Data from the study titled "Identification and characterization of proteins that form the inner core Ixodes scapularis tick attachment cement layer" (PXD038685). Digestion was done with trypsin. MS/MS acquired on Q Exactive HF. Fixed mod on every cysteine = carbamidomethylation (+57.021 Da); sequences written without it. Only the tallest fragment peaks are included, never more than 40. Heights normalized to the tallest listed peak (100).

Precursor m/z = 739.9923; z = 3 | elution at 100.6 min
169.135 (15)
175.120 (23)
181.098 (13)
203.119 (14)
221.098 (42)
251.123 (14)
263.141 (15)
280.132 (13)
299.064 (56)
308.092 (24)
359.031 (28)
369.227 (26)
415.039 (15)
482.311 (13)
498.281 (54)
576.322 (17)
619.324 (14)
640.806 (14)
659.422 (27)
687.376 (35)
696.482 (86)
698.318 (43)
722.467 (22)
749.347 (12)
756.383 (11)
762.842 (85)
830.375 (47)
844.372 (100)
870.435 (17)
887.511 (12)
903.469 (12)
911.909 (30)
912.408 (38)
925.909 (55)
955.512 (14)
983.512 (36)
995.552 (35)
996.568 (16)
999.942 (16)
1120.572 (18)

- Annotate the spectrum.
  y2 +MA (221.10) | b6 (756.38) | b7 +N (870.44) | b8 +I (983.51) | b9 +H (1120.57) | b10++ +C (640.81) | b11++ +D (698.32) | b12++ +E (762.84) | b13++ +Y (844.37) | b14++ +Y (925.91) | a8 (955.51)

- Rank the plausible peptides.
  {"RNEIGWNIHCDEYYFMA": "99%"}

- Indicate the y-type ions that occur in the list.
  y2.

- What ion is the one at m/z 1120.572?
  The peak at m/z 1120.572 comes from b9, that is, the first 9 residues (RNEIGWNIH), charge 1+.